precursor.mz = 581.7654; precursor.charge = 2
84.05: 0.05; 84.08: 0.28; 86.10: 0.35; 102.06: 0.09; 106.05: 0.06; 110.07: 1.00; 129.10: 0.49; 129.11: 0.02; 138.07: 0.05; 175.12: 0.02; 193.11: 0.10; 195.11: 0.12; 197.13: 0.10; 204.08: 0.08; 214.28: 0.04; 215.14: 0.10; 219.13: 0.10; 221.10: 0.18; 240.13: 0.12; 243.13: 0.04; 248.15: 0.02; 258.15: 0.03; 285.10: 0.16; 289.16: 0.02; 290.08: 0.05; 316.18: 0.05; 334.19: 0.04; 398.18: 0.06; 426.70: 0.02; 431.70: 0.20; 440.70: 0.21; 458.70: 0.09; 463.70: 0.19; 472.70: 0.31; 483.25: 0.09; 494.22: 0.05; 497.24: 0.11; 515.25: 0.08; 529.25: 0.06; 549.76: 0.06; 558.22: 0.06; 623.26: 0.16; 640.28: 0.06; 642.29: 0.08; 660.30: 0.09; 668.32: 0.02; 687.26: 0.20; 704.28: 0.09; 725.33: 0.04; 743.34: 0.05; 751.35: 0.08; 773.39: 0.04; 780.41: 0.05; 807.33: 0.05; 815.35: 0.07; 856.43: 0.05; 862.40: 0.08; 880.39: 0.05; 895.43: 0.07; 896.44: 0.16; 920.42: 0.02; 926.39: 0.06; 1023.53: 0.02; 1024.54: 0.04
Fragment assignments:
106.05	y1 +S
219.13	y2 +I
285.10	b2 +HM[+15.9949]
398.18	b3 +L
558.22	b4 +C[+57.0215]
687.26	b5 +E
815.35	b6 +K
472.70	b7++ +E
529.25	b8++ +I
221.10	b2-CH4SO
334.19	b3-CH4SO
494.22	b4-CH4SO
623.26	b5-CH4SO
926.39	b7-H2O
463.70	b7-H2O++
549.76	p-CH4SO++
84.05	immonium E-H2O
84.08	immonium K-NH3
86.10	immonium L/I
102.06	immonium E
110.07	immonium H
Likeliest peptide: HM[+15.9949]LC[+57.0215]EKEIS [99%]
Modified residues: oxidation on M2 and carbamidomethylation on C4; Calculated monoisotopic mass: 1161.5158 Da; Bond coverage: 7 of 8; Protein match: C-type lectin domain-containing protein (DPMN_120868, A0A9D4GPR0); Organism: Dreissena polymorpha; Measured neutral mass: 1161.516 Da; Order taken from the database: H1-M2

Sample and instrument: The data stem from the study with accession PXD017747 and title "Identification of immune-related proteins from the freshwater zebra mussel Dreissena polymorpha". Species sampled: Dreissena polymorpha. Digest: trypsin. Acquisition was done on Q Exactive HF.